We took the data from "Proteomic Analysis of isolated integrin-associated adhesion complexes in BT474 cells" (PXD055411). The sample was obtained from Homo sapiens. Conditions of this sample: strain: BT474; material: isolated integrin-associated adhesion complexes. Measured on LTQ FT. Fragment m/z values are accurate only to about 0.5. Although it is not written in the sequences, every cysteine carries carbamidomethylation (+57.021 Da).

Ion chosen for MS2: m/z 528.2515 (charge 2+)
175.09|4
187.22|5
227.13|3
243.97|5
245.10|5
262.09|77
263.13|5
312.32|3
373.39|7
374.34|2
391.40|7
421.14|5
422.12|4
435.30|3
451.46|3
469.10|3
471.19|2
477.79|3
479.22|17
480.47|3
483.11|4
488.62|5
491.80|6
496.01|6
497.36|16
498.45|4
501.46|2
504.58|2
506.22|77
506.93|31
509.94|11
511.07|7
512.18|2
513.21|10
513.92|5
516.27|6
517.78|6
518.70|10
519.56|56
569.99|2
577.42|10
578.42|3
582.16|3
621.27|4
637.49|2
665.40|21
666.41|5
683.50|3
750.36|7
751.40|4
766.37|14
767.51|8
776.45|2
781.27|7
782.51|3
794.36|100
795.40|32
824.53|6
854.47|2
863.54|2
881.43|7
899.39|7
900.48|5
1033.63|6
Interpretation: GGFEQKM(ox)SR (fairly confident, 95%)
Molecular formula: C43H70N14O15S | Mass error: +1.8 ppm | Protein: DnaJ homolog subfamily C member 15 (DNAJC15, Q9Y5T4) | Protein positions: 86-94 | Protein's organism: Homo sapiens
Peak labels:
175.09|4 "y1"
187.22|5 "?"
227.13|3 "?"
243.97|5 "?"
245.10|5 "?"
262.09|77 "y2 or b3"
263.13|5 "?"
312.32|3 "?"
373.39|7 "?"
374.34|2 "?"
391.40|7 "?"
421.14|5 "?"
422.12|4 "?"
435.30|3 "?"
451.46|3 "?"
469.10|3 "?"
471.19|2 "?"
477.79|3 "?"
479.22|17 "?"
480.47|3 "?"
483.11|4 "?"
488.62|5 "?"
491.80|6 "?"
496.01|6 "?"
497.36|16 "?"
498.45|4 "?"
501.46|2 "?"
504.58|2 "?"
506.22|77 "?"
506.93|31 "?"
509.94|11 "?"
511.07|7 "?"
512.18|2 "?"
513.21|10 "?"
513.92|5 "?"
516.27|6 "?"
517.78|6 "?"
518.70|10 "?"
519.56|56 "prec-H2O(2+)"
569.99|2 "?"
577.42|10 "?"
578.42|3 "?"
582.16|3 "?"
621.27|4 "?"
637.49|2 "?"
665.40|21 "y5"
666.41|5 "y5 13C"
683.50|3 "?"
750.36|7 "?"
751.40|4 "?"
766.37|14 "a7"
767.51|8 "?"
776.45|2 "?"
781.27|7 "?"
782.51|3 "?"
794.36|100 "y6"
795.40|32 "y6 13C"
824.53|6 "?"
854.47|2 "?"
863.54|2 "b8-H2O"
881.43|7 "b8"
899.39|7 "?"
900.48|5 "?"
1033.63|6 "?"